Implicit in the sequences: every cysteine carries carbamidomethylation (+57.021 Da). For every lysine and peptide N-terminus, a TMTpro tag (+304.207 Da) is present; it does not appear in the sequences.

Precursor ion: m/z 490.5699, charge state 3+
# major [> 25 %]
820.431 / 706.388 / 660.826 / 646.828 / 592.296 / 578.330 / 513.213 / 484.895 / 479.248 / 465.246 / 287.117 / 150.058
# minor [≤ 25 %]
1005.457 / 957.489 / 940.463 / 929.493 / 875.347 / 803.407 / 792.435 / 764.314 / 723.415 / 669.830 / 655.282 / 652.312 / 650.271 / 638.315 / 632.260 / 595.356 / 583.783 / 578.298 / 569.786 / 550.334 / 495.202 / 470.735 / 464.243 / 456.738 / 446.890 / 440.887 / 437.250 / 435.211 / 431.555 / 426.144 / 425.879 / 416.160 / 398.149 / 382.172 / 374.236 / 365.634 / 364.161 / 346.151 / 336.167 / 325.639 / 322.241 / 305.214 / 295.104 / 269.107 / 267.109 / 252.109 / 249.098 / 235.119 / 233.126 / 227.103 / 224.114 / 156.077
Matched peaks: 150.06 y1; 287.12 y2; 416.16 y3; 513.21 y4; 650.27 y5; 325.64 y5^2+; 764.31 y6; 1005.46 y8; 465.25 b1; 578.33 b2; 706.39 b3; 820.43 b4; 957.49 b5; 479.25 b5^2+; 592.30 b7^2+; 660.83 b8^2+; 269.11 y2-18; 398.15 y3-18; 495.20 y4-18; 632.26 y5-18; 875.35 y7-17; 803.41 b4-17; 940.46 b5-17; 470.74 b5-17^2+; 583.78 b7-17^2+; 652.31 b8-17^2+; 437.25 a1; 550.33 a2; 792.44 a4; 929.49 a5; 484.90 precursor-17^3+; 224.11 internal-NH-28; 227.10 internal-PE; 235.12 internal-HP; 249.10 internal-EH-18; 252.11 internal-NH; 267.11 internal-EH; 346.15 internal-HPE-18; 364.16 internal-HPE; 305.21 cleaved tag
Likeliest peptide: CLQNHPEHM (0.99)
Monoisotopic mass: 1468.6876 Da | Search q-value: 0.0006 | Neutral mass: 1468.688 Da | Residues whose order the peaks leave open: none

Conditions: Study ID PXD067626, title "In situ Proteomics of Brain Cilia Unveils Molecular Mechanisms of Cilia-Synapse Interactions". The sample under study is from Mus musculus. The sample: extract: streptavidin-enriched biotinylated proteins; fraction: fraction 3. Digestion: trypsin. Frag. method: HCD.